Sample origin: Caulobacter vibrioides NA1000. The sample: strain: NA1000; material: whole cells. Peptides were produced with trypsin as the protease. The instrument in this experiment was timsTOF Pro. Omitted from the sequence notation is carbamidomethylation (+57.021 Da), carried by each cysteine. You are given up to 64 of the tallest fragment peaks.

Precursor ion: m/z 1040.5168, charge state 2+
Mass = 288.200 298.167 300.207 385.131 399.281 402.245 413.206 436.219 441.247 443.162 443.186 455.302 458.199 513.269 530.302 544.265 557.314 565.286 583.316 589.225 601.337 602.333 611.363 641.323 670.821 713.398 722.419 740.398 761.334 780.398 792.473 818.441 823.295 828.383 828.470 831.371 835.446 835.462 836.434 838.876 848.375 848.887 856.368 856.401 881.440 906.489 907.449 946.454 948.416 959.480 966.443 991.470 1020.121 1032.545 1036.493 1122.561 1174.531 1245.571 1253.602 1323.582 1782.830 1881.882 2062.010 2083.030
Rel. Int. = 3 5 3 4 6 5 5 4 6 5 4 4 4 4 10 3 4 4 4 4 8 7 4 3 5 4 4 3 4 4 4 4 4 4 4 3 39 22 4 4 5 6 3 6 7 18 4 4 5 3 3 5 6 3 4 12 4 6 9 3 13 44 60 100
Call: VVVAGGQESMSQ(+0.98)APHAQNLR, 0.98
Mods: deamidation on Q12
Elemental formula: C86H142N28O30S
Precursor mass error: +1.1 ppm
Explained intensity: 35%
Cleavages seen: 13 of 19
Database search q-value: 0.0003
Observed mass: 2079.019 Da
Residues whose order the peaks leave open: G5-Q7, S11-Q12, P14-H15, L19-R20
Ion assignments: 288.200 (y2) | 402.245 (y3) | 530.302 (y4) | 601.337 (y5) | 835.446 (y7) | 906.489 (y8) | 1122.561 (y10) | 1253.602 (y11) | 670.821 (y12++) | 856.401 (y16++) | 1782.830 (y17) | 1881.882 (y18) | 611.363 (b7) | 740.398 (b8) | 1174.531 (b12) | 1245.571 (b13) | 513.269 (y4-NH3) | 818.441 (y7-NH3) | 831.371 (b17-NH3++)